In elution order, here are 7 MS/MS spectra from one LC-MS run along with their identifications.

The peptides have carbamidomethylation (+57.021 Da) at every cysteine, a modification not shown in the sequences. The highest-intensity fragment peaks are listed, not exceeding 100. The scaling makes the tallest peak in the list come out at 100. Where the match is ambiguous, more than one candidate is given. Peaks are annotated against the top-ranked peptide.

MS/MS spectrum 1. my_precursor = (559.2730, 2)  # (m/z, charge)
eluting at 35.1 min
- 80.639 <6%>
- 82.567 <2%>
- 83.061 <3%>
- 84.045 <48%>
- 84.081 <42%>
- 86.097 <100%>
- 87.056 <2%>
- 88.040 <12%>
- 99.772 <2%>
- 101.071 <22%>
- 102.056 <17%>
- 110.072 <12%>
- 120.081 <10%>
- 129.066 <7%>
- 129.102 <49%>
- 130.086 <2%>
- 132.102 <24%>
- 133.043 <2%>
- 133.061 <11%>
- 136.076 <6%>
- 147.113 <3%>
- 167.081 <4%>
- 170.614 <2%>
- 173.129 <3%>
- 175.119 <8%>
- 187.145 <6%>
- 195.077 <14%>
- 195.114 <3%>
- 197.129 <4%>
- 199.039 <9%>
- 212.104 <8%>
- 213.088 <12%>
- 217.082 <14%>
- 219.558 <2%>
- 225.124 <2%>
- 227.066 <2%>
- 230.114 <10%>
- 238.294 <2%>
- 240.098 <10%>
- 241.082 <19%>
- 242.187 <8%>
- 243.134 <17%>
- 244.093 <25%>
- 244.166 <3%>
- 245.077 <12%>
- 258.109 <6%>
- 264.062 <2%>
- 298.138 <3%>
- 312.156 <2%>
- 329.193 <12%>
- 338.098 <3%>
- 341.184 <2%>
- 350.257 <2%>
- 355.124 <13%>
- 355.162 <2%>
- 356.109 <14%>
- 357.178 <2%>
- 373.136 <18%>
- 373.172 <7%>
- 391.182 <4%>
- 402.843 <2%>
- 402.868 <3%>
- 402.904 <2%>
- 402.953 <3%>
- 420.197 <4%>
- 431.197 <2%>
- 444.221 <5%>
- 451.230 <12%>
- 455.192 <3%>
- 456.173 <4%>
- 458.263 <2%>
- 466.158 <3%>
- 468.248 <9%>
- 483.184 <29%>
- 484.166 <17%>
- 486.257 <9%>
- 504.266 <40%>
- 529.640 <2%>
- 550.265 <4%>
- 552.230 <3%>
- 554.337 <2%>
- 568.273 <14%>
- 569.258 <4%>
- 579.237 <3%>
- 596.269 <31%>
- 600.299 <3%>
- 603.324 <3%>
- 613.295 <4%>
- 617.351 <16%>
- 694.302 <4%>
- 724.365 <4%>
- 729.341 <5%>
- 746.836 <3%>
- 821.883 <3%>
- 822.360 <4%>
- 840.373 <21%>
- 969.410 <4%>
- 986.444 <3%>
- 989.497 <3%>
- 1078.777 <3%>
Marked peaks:
| m/z | ion |
|---|---|
| 84.05 | E-H2O immonium |
| 84.08 | K-NH3 immonium |
| 86.10 | L/I immonium |
| 88.04 | D immonium |
| 101.07 | a1 |
| 102.06 | E immonium |
| 132.10 | y1 |
| 217.08 | internal ED-CO |
| 227.07 | internal ED-H2O |
| 230.11 | a2 |
| 240.10 | b2-H2O |
| 241.08 | b2-NH3 |
| 242.19 | internal IK |
| 243.13 | y2-H2O |
| 244.09 | internal DQ |
| 245.08 | internal ED |
| 258.11 | b2 |
| 355.12 | b3-H2O |
| 355.16 | internal KDE-H2O |
| 356.11 | b3-NH3 |
| 357.18 | internal DQI |
| 373.14 | b3 |
| 373.17 | internal KDE |
| 420.20 | b7-H2O++ |
| 483.18 | b4-H2O |
| 484.17 | b4-NH3 |
| 486.26 | y4-H2O |
| 504.27 | y4 |
| 550.27 | p-H2O++ |
| 596.27 | b5-H2O |
| 617.35 | y5 |
| 724.37 | b6-H2O |
| 840.37 | b7-NH3 |
| 969.41 | b8-NH3 |
| 986.44 | b8 |
Assignment: QEDQIKDEL
P(correct): 0.99
Elemental formula: C46H76N12O20 | Precursor error: +1.4 ppm | Matched intensity: 65% | Observed mass: 1116.531 Da

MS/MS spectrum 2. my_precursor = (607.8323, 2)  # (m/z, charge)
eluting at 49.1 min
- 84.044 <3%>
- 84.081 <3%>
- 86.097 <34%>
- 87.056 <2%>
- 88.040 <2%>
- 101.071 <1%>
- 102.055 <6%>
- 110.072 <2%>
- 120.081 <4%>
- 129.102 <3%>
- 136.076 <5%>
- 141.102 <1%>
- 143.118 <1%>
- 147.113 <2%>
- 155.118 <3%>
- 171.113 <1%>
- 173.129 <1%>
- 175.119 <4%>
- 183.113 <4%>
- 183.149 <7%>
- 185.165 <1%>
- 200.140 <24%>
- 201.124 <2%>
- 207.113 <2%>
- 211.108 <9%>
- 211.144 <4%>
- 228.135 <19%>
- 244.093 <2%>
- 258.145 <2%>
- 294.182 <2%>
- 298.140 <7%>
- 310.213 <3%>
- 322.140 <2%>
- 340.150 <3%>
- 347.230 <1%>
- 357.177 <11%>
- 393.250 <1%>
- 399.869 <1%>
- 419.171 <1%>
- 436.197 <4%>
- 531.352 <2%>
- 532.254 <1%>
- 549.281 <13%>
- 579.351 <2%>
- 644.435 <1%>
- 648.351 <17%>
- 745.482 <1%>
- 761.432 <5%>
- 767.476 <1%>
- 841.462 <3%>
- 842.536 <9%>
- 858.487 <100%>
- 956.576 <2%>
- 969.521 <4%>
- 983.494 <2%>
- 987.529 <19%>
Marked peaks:
| m/z | ion |
|---|---|
| 84.04 | E-H2O immonium |
| 86.10 | L/I immonium |
| 87.06 | a1 |
| 102.06 | E immonium |
| 175.12 | y1 |
| 183.15 | internal PI-CO |
| 200.14 | a2 |
| 211.11 | b2-NH3 |
| 211.14 | internal PI |
| 228.14 | b2 |
| 310.21 | internal PIV |
| 340.15 | b3-NH3 |
| 357.18 | b3 |
| 419.17 | y3-NH3 |
| 436.20 | y3 |
| 532.25 | y4-NH3 |
| 549.28 | y4 |
| 648.35 | y5 |
| 761.43 | y6 |
| 841.46 | y7-NH3 |
| 858.49 | y7 |
| 969.52 | y8-H2O |
| 987.53 | y8 |
Assignment: NLEPIVLCTR
P(correct): 0.99
Elemental formula: C52H91N15O16S | Precursor error: +0.9 ppm | Matched intensity: 80% | Observed mass: 1213.650 Da

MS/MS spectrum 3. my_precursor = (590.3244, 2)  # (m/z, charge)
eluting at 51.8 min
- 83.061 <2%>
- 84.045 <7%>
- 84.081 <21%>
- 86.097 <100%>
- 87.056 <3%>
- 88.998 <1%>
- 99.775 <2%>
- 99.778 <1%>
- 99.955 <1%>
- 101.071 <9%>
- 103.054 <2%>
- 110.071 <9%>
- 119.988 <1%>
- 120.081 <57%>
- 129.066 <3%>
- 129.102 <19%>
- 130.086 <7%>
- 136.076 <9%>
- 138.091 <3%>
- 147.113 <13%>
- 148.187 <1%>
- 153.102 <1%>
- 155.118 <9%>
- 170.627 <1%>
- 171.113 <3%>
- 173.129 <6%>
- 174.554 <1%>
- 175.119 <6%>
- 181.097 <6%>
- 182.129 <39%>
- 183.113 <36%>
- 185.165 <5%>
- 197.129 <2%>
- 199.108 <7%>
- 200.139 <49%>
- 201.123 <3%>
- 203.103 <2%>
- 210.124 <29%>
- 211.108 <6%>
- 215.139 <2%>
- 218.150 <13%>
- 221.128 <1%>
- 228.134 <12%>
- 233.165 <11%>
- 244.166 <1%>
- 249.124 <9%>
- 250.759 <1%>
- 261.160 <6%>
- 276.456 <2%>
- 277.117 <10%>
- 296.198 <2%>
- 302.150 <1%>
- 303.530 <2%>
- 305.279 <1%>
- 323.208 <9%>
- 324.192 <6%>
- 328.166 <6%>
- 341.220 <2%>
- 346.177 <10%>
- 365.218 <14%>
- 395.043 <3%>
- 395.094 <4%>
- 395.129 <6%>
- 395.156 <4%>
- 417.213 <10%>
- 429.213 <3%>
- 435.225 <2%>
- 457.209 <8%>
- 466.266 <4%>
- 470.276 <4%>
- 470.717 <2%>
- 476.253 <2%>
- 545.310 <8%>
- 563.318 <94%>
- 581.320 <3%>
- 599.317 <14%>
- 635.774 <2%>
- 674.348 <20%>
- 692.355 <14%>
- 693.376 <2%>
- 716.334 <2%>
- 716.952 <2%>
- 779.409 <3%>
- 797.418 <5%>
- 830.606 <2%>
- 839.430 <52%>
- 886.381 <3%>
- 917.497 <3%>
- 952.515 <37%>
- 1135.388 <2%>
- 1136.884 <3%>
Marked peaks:
| m/z | ion |
|---|---|
| 84.05 | E-H2O immonium |
| 84.08 | K-NH3 immonium |
| 86.10 | L/I immonium |
| 101.07 | a1 |
| 120.08 | F immonium |
| 129.10 | y1-H2O |
| 130.09 | y1-NH3 |
| 147.11 | y1 |
| 171.11 | internal PT-CO |
| 181.10 | internal PT-H2O |
| 199.11 | internal PT |
| 200.14 | a2 |
| 201.12 | y2-NH3 |
| 210.12 | b2-H2O |
| 211.11 | b2-NH3 |
| 218.15 | y2 |
| 221.13 | internal TF-CO |
| 228.13 | b2 |
| 233.17 | internal IF-CO |
| 249.12 | internal TF |
| 261.16 | internal IF |
| 277.12 | internal FE |
| 323.21 | b3-H2O |
| 324.19 | b3-NH3 |
| 328.17 | internal PTF-H2O |
| 341.22 | b3 |
| 346.18 | internal PTF |
| 365.22 | y3 |
| 417.21 | internal PTFA |
| 466.27 | y4 |
| 470.28 | b4-H2O |
| 545.31 | y5-H2O |
| 563.32 | y5 |
| 581.32 | p-H2O++ |
| 599.32 | b5-H2O |
| 674.35 | y6-H2O |
| 692.36 | y6 |
| 797.42 | b7-H2O |
| 839.43 | y7 |
| 952.52 | y8 |
Assignment: QVIFEPTFAK
P(correct): 0.99
Elemental formula: C57H86N12O15 | Precursor error: +0.6 ppm | Matched intensity: 77% | Observed mass: 1178.634 Da

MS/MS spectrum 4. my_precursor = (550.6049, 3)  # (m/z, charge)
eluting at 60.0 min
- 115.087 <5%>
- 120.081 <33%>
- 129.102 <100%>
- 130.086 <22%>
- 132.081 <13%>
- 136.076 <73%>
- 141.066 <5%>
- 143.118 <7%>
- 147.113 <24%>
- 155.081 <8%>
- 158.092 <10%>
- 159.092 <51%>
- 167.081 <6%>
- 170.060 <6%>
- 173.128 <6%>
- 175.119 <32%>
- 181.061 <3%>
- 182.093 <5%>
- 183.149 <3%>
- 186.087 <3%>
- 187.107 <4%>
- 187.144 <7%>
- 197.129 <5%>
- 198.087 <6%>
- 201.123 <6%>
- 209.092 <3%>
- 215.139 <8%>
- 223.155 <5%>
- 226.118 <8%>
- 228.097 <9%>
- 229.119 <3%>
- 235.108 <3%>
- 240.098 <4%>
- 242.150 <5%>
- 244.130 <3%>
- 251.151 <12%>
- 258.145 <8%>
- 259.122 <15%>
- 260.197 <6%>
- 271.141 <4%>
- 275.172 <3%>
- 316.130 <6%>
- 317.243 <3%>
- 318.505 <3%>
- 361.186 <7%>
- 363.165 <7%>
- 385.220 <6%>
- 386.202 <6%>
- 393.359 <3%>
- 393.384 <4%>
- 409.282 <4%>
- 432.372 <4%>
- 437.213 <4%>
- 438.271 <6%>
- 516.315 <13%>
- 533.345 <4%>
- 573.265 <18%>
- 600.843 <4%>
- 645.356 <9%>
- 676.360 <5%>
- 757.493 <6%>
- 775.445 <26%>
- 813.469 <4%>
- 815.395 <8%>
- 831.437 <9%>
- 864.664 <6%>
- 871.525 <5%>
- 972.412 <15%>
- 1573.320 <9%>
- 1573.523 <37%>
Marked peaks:
| m/z | ion |
|---|---|
| 129.10 | y1-H2O |
| 130.09 | y1-NH3 |
| 136.08 | Y immonium |
| 147.11 | y1 |
| 159.09 | W immonium |
| 182.09 | b2-H2O |
| 258.15 | y2-NH3 |
| 275.17 | y2 |
| 363.17 | b3 |
| 385.22 | y3-H2O |
| 386.20 | y3-NH3 |
| 516.32 | y4 |
| 573.27 | b5-H2O |
| 645.36 | y5 |
| 831.44 | y6 |
Assignment: QAYLDPMWEIQQK
P(correct): 0.99
Elemental formula: C75H112N18O22S | Precursor error: +0.6 ppm | Matched intensity: 45% | Observed mass: 1648.793 Da

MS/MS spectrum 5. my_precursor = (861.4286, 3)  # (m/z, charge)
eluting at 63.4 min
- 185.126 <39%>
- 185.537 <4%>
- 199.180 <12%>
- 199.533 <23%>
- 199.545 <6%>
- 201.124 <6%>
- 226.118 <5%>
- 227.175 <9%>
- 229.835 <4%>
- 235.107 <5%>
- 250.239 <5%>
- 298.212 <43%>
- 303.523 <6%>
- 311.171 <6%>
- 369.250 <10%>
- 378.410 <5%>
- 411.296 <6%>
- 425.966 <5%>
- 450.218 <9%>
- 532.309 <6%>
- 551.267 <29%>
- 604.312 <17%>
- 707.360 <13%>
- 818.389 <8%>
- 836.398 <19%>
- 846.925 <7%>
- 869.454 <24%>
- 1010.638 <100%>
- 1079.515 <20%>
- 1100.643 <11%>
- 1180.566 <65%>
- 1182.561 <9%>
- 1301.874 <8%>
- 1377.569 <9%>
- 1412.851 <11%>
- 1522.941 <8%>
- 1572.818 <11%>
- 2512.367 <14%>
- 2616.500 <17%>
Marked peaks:
| m/z | ion |
|---|---|
| 185.13 | b2 |
| 199.18 | internal LL-CO |
| 201.12 | internal VT |
| 227.18 | internal LL |
| 235.11 | internal AY |
| 298.21 | b3 |
| 411.30 | b4 |
| 450.22 | y4 |
| 551.27 | y5 |
| 707.36 | y7 |
| 818.39 | y8-H2O |
| 836.40 | y8 |
| 1079.52 | y11 |
| 1180.57 | y12 |
Assignment: ALLLAYAETENNVTGSVEGVTSTDK
P(correct): 0.90
Elemental formula: C110H180N28O43 | Precursor error: -4.6 ppm | Matched intensity: 46% | Observed mass: 2581.264 Da

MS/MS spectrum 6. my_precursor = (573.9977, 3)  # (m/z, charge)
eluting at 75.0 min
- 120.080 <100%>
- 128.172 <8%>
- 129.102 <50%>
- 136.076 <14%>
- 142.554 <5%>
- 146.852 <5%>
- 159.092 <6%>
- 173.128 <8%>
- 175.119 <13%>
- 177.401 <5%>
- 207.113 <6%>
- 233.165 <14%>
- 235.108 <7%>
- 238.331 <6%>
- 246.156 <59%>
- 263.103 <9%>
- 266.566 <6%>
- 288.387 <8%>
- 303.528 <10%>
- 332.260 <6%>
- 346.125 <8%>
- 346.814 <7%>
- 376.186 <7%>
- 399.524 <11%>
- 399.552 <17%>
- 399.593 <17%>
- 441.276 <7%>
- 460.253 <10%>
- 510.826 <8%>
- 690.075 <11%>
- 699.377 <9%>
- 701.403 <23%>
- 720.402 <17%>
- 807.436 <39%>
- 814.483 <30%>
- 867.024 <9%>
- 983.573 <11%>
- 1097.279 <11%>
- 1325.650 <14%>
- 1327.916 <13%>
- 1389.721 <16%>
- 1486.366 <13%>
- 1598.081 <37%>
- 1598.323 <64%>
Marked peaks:
| m/z | ion |
|---|---|
| 120.08 | F immonium |
| 175.12 | y1 |
| 207.11 | internal SF-CO |
| 235.11 | internal SF |
| 246.16 | y2 |
| 460.25 | y4 |
| 701.40 | b7 |
| 720.40 | y6 |
| 807.44 | y7 |
| 814.48 | b8 |
Assignment: KPIASGFLVSFLVDAR
P(correct): 0.90
Elemental formula: C81H130N20O21 | Precursor error: -0.4 ppm | Matched intensity: 41% | Observed mass: 1718.971 Da

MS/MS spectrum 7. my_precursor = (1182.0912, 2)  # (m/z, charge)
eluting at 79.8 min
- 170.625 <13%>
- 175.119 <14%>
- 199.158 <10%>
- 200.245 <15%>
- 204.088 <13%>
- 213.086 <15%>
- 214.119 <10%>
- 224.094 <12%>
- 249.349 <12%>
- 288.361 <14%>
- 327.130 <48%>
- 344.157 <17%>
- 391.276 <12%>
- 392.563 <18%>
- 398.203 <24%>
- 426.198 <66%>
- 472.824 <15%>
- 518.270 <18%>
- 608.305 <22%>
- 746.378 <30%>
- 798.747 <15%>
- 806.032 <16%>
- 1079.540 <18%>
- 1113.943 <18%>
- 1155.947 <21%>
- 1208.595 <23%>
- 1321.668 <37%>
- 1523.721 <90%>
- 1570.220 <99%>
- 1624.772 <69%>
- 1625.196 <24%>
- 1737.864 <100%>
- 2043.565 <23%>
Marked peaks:
| m/z | ion |
|---|---|
| 175.12 | y1 |
| 213.09 | internal PD |
| 214.12 | internal NV |
| 327.13 | internal PDN |
| 344.16 | internal QTN |
| 426.20 | internal PDNV |
| 518.27 | y4 |
| 608.31 | b6-H2O |
| 746.38 | y6 |
| 1079.54 | y9 |
| 1208.60 | y10 |
| 1321.67 | y11 |
| 1523.72 | y13 |
| 1624.77 | y14 |
| 1737.86 | y15 |
Assignment: SLPDNVLTSDLESFVVEQTNR
P(correct): 0.90
Elemental formula: C101H163N27O38 | Precursor error: +1.1 ppm | Matched intensity: 61% | Observed mass: 2362.168 Da

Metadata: The biological source of the sample is Schistosoma mansoni. Conditions of this sample: material: esophageal fragment; time: adult, 45 days after mouse infection. Protease for the digest: trypsin.